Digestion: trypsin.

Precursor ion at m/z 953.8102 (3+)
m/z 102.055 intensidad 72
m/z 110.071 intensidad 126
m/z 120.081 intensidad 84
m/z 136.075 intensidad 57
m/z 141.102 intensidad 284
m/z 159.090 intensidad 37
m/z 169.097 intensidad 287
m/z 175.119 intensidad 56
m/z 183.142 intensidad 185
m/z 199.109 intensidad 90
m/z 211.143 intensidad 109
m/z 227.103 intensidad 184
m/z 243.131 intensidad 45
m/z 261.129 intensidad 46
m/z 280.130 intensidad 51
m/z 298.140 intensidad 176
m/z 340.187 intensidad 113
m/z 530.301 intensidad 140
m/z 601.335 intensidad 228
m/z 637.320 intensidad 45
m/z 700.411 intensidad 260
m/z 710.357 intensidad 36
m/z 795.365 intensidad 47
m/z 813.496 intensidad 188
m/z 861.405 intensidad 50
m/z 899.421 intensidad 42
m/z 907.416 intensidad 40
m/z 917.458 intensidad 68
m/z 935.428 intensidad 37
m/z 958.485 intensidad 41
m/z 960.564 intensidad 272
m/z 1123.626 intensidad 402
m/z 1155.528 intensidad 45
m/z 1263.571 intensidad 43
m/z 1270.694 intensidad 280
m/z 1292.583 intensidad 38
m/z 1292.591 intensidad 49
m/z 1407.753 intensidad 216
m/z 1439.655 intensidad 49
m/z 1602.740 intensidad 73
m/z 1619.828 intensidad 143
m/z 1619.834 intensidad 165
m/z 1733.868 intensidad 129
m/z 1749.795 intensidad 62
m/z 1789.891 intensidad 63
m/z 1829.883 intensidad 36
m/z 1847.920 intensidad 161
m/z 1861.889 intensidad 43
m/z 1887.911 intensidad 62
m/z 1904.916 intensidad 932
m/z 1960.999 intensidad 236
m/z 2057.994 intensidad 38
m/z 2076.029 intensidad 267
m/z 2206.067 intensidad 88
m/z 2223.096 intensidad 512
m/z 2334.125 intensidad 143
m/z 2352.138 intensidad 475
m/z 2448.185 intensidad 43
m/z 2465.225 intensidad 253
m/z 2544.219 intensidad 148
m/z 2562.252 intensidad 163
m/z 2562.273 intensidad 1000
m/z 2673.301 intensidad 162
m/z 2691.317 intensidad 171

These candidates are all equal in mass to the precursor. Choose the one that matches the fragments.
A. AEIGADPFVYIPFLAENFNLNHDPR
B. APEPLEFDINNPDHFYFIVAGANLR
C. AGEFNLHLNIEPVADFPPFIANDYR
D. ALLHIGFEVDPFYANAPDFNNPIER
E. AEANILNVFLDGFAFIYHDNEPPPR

APEPLEFDINNPDHFYFIVAGANLR (B).

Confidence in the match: secure, 99%
Annotation: [(102.055, "E immonium"), (110.071, "H immonium"), (120.081, "F immonium"), (136.075, "Y immonium"), (141.102, "a2"), (169.097, "b2"), (175.119, "y1"), (199.109, "int PE-CO"), (211.143, "int PL"), (227.103, "int PE"), (280.130, "b3-H2O"), (298.140, "b3"), (340.187, "int EPL"), (530.301, "y5"), (637.320, "b6"), (700.411, "y7"), (795.365, "b14++"), (813.496, "y8"), (899.421, "b8"), (960.564, "y9"), (1123.626, "y10"), (1270.694, "y11"), (1407.753, "y12"), (1619.834, "y14"), (1733.868, "y15"), (1847.920, "y16"), (1960.999, "y17"), (2076.029, "y18"), (2206.067, "y19-NH3"), (2223.096, "y19"), (2334.125, "y20-H2O"), (2352.138, "y20"), (2448.185, "y21-NH3"), (2465.225, "y21"), (2562.273, "y22"), (2673.301, "y23-H2O"), (2691.317, "y23")]